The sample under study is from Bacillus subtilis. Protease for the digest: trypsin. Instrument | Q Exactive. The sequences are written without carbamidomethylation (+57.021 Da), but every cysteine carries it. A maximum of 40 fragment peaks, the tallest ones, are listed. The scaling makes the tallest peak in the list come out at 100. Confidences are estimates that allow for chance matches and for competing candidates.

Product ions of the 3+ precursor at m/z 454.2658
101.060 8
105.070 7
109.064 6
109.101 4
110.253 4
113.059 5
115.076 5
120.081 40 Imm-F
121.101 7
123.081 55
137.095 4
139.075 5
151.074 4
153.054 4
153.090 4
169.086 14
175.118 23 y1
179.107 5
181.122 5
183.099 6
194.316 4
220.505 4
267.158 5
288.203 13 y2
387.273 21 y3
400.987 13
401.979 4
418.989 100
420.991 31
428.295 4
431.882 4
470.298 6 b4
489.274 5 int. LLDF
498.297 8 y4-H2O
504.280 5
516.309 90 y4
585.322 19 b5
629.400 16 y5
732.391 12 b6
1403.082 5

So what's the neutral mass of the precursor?
1359.776 Da = 3 × (m/z − 1.00728).

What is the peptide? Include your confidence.
DKLLDFIEVLR
Assignment confidence: very strong, 99%

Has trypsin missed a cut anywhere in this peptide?
Total missed: 1 (after K2).

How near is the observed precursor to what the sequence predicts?
m/z (calc) = 454.2660; error = -0.5 ppm.

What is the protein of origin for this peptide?
Uncharacterized metallophosphoesterase-like protein YydB (yydB, Q45600), residues 25 to 35.